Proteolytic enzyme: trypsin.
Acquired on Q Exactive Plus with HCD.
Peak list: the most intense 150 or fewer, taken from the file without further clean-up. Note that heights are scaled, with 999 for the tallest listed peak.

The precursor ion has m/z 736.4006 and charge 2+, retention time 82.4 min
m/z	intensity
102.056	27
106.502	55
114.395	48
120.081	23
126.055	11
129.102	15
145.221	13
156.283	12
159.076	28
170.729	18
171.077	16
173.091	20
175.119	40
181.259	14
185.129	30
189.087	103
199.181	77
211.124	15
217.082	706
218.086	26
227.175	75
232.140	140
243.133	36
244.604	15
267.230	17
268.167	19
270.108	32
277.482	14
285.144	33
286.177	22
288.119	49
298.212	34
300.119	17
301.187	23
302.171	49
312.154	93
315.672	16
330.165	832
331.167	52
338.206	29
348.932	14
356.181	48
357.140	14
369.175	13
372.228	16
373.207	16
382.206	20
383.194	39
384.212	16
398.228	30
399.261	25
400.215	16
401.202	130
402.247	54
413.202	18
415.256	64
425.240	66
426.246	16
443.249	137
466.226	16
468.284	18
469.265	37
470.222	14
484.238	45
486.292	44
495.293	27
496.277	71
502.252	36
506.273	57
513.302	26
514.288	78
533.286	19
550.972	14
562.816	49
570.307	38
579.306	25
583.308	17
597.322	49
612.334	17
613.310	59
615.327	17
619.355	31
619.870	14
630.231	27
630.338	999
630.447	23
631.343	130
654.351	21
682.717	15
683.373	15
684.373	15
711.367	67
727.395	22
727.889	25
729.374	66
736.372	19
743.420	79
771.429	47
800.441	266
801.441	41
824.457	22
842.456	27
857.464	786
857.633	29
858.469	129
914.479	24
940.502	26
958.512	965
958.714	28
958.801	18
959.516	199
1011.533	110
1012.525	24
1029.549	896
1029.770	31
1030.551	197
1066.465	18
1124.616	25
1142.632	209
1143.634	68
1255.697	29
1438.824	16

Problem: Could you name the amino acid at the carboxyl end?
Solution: It is arginine (R).

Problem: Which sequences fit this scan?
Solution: SELLATGGIPMGIGR, 99%

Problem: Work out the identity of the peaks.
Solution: 175.119 is y1+; 232.140 is y2+; 402.247 is y4+; 533.286 is y5+; 630.338 is y6+; 743.420 is y7+; 800.441 is y8+; 857.464 is y9+; 958.512 is y10+; 1029.549 is y11+; 1142.632 is y12+; 217.082 is b2+; 330.165 is b3+; 443.249 is b4+; 514.288 is b5+; 729.374 is b8+; 842.456 is b9+; 613.310 is y6-NH3+; 940.502 is y10-H2O+; 1011.533 is y11-H2O+; 506.273 is y11-H2O++; 1124.616 is y12-H2O+; 562.816 is y12-H2O++; 619.355 is y13-H2O++; 684.373 is y14-NH3++; 312.154 is b3-H2O+; 425.240 is b4-H2O+; 496.277 is b5-H2O+; 597.322 is b6-H2O+; 654.351 is b7-H2O+; 711.367 is b8-H2O+; 824.457 is b9-H2O+; 189.087 is a2+; 302.171 is a3+; 415.256 is a4+; 486.292 is a5+; 727.395 is precursor-H2O++; 727.889 is precursor-NH3++; 159.076 is internal TG; 173.091 is internal AT; 185.129 is internal LA; 199.181 is internal LL-CO; 227.175 is internal LL; 243.133 is internal EL; 268.167 is internal GIP; 286.177 is internal LAT; 298.212 is internal LLA; 399.261 is internal LLAT; 102.056 is imm(E); 218.086 is b2+ isotope; 331.167 is b3+ isotope; 426.246 is b4-H2O+ isotope; 631.343 is y6+ isotope; 801.441 is y8+ isotope; 858.469 is y9+ isotope; 959.516 is y10+ isotope; 1030.551 is y11+ isotope; 1143.634 is y12+ isotope

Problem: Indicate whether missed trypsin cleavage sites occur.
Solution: No site was missed.

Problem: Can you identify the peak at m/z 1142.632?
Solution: m/z 1142.632 is assigned as y12+, that is, the last 12 residues (LATGGIPMGIGR), charge 1+.